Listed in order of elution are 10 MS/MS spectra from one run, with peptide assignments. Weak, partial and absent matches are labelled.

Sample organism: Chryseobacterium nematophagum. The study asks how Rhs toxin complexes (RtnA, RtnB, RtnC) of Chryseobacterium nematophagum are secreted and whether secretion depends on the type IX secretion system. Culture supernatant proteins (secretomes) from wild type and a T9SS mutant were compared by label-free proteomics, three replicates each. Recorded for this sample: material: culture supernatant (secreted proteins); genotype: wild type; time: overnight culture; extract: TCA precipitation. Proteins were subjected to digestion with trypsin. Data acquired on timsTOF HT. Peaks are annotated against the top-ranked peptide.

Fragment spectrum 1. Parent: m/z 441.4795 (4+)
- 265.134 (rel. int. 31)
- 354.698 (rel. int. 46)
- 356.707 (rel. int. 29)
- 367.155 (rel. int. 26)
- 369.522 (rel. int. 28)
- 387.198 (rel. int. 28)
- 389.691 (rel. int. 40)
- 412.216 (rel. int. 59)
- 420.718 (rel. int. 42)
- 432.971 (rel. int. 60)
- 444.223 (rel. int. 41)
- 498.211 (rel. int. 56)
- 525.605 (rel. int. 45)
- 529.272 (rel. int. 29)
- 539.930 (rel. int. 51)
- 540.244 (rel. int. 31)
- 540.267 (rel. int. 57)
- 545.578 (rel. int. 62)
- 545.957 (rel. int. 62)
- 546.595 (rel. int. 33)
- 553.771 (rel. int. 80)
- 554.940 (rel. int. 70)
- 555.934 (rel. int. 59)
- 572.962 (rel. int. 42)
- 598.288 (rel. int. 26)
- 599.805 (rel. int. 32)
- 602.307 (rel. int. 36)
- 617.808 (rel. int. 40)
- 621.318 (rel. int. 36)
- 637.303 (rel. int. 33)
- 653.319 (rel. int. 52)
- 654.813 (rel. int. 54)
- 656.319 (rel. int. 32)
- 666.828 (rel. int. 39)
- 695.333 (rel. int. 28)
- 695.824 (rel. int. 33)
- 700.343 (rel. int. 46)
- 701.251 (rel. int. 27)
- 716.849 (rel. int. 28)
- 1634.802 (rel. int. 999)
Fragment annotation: no assignments
Ranked matches: no confident match

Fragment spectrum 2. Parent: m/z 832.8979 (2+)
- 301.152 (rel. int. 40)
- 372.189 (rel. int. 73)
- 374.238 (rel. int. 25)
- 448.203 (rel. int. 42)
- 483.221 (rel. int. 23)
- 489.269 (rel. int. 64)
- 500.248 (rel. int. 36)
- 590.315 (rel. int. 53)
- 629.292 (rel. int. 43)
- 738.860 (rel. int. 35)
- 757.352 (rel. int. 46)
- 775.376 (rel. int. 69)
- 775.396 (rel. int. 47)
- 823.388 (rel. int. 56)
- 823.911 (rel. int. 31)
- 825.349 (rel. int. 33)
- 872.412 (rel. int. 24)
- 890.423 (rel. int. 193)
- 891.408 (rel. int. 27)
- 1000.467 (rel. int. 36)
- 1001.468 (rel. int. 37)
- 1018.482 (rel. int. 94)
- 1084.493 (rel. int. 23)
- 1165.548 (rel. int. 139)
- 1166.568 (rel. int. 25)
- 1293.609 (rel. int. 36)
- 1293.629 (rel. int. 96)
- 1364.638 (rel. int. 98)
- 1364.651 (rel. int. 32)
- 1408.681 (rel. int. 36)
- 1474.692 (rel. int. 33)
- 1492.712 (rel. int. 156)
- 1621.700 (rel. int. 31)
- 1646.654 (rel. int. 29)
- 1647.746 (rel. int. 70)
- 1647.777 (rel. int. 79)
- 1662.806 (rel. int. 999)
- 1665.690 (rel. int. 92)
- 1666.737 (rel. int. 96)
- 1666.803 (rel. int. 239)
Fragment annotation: no assignments
Ranked matches: none found

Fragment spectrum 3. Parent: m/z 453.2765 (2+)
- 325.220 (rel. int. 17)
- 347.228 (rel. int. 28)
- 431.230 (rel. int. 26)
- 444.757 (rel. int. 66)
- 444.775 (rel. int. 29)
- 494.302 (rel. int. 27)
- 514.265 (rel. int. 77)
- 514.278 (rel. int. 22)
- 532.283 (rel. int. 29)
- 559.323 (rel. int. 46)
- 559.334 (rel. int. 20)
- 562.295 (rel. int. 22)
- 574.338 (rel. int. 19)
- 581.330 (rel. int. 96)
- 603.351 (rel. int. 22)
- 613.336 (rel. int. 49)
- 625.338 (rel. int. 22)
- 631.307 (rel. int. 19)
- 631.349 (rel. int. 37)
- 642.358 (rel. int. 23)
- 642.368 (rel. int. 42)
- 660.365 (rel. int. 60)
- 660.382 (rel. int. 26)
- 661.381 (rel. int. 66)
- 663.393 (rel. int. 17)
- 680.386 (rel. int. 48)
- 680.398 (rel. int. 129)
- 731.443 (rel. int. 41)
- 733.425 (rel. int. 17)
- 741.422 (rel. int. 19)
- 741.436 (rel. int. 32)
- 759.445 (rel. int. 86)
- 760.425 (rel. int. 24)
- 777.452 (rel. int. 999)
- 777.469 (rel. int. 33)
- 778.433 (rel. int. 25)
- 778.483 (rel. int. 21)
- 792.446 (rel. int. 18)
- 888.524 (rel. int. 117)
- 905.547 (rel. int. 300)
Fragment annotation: no assignments
Ranked matches: no reliable match

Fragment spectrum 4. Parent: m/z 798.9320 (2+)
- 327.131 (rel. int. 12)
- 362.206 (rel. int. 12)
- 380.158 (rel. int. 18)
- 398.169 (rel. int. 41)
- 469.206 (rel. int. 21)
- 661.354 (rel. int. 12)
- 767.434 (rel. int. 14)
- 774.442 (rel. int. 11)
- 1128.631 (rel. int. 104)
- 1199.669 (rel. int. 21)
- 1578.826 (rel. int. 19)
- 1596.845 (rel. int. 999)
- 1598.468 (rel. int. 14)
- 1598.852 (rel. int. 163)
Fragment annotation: no assignments
Ranked matches: no reliable match

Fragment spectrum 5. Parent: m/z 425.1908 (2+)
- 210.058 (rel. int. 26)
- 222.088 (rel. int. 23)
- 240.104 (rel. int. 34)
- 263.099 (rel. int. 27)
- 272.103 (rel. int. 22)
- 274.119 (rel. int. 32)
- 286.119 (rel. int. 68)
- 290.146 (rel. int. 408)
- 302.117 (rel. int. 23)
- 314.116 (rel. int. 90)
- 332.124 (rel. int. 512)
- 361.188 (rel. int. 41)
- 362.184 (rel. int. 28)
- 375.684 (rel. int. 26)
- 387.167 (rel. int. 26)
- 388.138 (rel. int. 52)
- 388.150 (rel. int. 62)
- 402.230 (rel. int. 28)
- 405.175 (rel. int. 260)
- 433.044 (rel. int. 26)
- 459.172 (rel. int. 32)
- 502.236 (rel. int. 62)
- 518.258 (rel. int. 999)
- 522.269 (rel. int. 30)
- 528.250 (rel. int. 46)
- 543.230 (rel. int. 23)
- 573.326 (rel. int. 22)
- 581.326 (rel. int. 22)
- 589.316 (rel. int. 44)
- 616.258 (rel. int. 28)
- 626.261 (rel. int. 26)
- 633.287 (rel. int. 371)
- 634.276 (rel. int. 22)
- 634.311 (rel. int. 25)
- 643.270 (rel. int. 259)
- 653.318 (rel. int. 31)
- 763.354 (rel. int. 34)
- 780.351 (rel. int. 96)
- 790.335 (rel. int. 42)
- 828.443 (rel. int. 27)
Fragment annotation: no assignments
Ranked matches: none found

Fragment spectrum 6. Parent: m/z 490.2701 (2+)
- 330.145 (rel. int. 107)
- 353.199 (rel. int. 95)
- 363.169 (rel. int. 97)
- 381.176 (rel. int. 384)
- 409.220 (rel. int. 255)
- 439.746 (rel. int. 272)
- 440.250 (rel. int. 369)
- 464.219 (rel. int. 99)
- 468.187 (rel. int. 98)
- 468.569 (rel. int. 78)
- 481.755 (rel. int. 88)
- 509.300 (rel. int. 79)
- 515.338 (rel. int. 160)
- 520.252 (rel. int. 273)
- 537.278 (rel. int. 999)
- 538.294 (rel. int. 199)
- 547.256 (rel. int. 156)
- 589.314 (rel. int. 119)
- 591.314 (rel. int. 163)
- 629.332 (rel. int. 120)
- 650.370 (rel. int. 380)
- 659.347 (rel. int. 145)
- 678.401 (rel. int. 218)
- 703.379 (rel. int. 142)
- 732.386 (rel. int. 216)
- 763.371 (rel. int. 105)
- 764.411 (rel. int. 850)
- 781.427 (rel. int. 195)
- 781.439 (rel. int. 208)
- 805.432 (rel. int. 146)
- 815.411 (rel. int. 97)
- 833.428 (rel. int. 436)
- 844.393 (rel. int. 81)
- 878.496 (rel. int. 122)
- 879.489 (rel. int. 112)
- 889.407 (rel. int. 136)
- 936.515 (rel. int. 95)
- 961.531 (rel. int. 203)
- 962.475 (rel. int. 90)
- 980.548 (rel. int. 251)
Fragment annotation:
- 538.294: y4
- 781.439: y6 +SR
- 878.496: y7 +P
- 439.746: y7^2+
- 589.314: b5
- 833.428: b7 +PF
- 764.411: y6-NH3
- 815.411: b7-H2O
- 805.432: a7
- 481.755: precursor-NH3^2+
- 732.386: int. PSRFPF
Ranked matches:
1) TPSRFPFK [0.80]

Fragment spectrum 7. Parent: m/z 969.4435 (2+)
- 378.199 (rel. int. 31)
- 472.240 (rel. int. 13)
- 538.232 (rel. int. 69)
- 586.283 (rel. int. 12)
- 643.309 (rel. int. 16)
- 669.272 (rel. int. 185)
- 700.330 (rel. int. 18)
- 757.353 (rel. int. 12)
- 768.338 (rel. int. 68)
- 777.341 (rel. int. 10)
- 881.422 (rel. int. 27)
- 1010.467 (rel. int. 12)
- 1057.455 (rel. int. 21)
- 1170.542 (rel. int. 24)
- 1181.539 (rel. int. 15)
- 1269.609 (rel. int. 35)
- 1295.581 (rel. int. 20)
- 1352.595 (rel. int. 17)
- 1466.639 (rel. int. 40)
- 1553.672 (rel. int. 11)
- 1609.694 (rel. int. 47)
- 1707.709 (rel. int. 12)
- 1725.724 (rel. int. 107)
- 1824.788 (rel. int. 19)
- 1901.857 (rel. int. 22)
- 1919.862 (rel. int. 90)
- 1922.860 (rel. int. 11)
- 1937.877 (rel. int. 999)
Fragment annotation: no assignments
Ranked matches: no confident match
Several fragments fit a peptide of similar m/z: IVDGSGGGGGGNQLVMC[+57.0215]GSSK, 2+, precursor 968.94. Ions: y4 378.199, b5 472.240, y5 538.232, b7 586.283, b8 643.309, y6 669.272, b9 700.330, y7 768.338, y8 881.422

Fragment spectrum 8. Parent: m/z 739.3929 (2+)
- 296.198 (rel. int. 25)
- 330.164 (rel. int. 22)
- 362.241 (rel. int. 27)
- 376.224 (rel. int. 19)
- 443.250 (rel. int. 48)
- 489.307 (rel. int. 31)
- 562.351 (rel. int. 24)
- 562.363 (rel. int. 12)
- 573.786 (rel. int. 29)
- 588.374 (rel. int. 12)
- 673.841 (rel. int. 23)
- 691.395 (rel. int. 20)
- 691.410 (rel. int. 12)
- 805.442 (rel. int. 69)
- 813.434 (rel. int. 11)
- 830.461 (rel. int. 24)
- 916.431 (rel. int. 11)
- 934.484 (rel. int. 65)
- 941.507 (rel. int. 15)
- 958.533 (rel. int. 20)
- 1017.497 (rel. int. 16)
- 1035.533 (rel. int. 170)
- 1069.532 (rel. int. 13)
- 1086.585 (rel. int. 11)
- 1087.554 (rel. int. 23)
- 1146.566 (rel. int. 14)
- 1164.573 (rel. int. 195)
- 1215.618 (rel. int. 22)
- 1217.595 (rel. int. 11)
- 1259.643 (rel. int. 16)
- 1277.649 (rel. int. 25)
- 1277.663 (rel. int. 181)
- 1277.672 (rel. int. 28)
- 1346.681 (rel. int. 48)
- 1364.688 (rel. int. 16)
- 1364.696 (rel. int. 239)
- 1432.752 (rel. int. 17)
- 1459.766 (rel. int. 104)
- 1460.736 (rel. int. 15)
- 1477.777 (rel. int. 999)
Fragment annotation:
- 1035.533: y9
- 1164.573: y10 +E
- 1277.672: y11 +L
- 443.250: b4
- 1069.532: b10
- 1146.566: y10-H2O
- 573.786: y10-H2O^2+
- 1259.643: y11-H2O
- 296.198: b3-H2O
- 1477.777: precursor
Ranked matches:
1) SLLEGNTKPEYVK [0.75]

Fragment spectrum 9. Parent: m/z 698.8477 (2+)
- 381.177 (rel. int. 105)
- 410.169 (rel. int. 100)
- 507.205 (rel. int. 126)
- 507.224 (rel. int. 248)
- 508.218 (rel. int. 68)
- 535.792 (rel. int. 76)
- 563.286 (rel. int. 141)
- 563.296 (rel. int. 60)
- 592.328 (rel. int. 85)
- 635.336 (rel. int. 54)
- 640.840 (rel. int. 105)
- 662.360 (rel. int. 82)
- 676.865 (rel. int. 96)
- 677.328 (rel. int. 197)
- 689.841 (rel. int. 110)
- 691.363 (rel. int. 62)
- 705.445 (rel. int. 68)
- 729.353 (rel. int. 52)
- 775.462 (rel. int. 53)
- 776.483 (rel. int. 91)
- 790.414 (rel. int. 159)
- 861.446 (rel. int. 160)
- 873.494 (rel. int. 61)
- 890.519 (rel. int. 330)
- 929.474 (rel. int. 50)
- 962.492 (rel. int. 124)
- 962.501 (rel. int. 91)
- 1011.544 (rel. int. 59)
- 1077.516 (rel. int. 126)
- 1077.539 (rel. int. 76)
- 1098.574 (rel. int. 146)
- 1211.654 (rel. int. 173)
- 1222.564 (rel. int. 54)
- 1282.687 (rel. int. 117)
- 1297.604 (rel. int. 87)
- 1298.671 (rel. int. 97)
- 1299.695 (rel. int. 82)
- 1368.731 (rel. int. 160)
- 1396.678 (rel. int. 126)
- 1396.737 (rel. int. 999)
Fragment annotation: no assignments
Ranked matches: unassigned

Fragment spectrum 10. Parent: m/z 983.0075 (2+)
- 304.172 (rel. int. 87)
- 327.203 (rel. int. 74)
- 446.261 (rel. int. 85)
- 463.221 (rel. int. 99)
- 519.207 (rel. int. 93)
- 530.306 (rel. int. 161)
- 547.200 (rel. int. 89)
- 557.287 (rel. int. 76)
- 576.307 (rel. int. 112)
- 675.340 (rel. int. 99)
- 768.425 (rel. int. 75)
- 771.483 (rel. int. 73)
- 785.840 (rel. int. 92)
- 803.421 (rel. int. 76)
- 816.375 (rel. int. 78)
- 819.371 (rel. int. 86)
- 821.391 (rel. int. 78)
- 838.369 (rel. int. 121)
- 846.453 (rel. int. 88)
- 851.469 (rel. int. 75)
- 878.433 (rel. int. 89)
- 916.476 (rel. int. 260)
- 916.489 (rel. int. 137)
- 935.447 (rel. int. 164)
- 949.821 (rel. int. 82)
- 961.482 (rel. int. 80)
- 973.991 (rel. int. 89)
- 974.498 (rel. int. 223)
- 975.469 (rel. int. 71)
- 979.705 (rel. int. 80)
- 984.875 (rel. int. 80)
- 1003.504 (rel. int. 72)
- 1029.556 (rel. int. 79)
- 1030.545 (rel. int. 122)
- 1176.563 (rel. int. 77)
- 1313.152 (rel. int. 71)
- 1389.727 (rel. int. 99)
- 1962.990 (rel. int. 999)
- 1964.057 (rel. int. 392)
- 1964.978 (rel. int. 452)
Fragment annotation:
- 846.453: y8
- 1389.727: y14
- 463.221: b4
- 576.307: b5 +I
- 916.476: y9-NH3
- 974.498: precursor-NH3^2+
Ranked matches:
1) VTDFIGSVVNSGNLQISSK [0.45]